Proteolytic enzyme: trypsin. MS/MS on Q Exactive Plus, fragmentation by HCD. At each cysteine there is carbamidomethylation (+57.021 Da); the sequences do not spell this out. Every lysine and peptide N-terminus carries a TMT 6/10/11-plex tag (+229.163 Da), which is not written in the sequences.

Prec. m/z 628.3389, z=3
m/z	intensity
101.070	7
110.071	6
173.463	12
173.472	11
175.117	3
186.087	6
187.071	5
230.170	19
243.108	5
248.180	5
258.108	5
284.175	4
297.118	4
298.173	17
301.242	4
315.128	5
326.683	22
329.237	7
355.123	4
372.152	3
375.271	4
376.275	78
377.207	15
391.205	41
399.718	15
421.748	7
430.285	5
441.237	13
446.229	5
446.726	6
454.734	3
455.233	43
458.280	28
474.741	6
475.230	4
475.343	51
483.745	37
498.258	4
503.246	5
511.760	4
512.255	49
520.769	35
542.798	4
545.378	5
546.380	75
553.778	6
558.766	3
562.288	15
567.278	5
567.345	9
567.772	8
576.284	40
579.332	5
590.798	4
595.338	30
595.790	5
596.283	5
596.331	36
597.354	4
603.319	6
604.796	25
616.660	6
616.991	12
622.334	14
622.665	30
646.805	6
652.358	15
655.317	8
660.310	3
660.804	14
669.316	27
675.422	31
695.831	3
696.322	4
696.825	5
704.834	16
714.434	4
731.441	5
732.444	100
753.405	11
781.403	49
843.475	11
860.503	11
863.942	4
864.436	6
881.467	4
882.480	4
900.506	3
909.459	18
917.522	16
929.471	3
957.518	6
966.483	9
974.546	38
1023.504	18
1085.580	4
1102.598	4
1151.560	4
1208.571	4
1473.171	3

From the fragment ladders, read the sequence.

The precursor, m/z 628.3389 with charge state 3+, has neutral mass 1881.995 Da.

y series | from C-terminus | start H2O + H+ (19.018):
y1 376.275: +357.257 = K(+229.16)
y2 475.343: +99.068 = V
y3 546.380: +71.037 = A
y4 675.422: +129.042 = E
y5 732.444: +57.022 = G
y6 860.503: +128.059 = Q
y7 917.522: +57.019 = G
y8 974.546: +57.024 = G
y9 1102.598: +128.052 = Q
Step from the final y ion to the whole peptide (MH+): 780.40 = a gap that this step does not resolve

b ladder (N-terminus first), start = proton (1.007):
b1 329.237: +328.230 = V with the terminal +229.16
b2 458.280: +129.043 = E
b3 595.338: +137.058 = H
b4 652.358: +57.020 = G
b5 781.403: +129.045 = E
b6 909.459: +128.056 = Q
b7 966.483: +57.024 = G
b8 1023.504: +57.021 = G
b9 1151.560: +128.056 = Q
b10 1208.571: +57.011 = G

This spectrum was matched to VEHGEQGGQGEAVK, which has a computed mass of 1881.995 Da.

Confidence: 0.99
Peak labels:
* 101.070 = Imm-Q
* 110.071 = Imm-H
* 186.087 = internal QG
* 187.071 = internal GE
* 230.170 = tag ion
* 243.108 = internal QGG
* 258.108 = internal EQ
* 297.118 = internal GEQ-H2O
* 298.173 = b3++
* 301.242 = a1
* 315.128 = internal GEQ
* 326.683 = b4++
* 329.237 = b1
* 372.152 = internal GEQG
* 376.275 = y1
* 391.205 = b5++
* 421.748 = y6-H2O++
* 430.285 = a2
* 446.229 = b6-H2O++
* 455.233 = b6++
* 458.280 = b2
* 474.741 = b7-H2O++
* 475.230 = b7-NH3++
* 475.343 = y2
* 483.745 = b7++
* 503.246 = b8-H2O++
* 512.255 = b8++
* 542.798 = y9-H2O++
* 546.380 = y3
* 567.278 = b9-H2O++
* 567.345 = a3
* 567.772 = b9-NH3++
* 576.284 = b9++
* 595.338 = b3
* 595.790 = b10-H2O++
* 596.283 = b10-NH3++
* 604.796 = b10++
* 622.334 = precursor-H2O+++
* 622.665 = precursor-NH3+++
* 652.358 = b4
* 660.310 = b11-H2O++
* 660.804 = b11-NH3++
* 669.316 = b11++
* 675.422 = y4
* 695.831 = b12-H2O++
* 696.322 = b12-NH3++
* 696.825 = b12-NH3++ isotope
* 704.834 = b12++
* 714.434 = y5-H2O
* 732.444 = y5
* 753.405 = a5
* 781.403 = b5
* 843.475 = y6-NH3
* 860.503 = y6
* 881.467 = a6
* 909.459 = b6
* 917.522 = y7
* 957.518 = y8-NH3
* 966.483 = b7
* 974.546 = y8
* 1023.504 = b8
* 1085.580 = y9-NH3
* 1102.598 = y9
* 1151.560 = b9
* 1208.571 = b10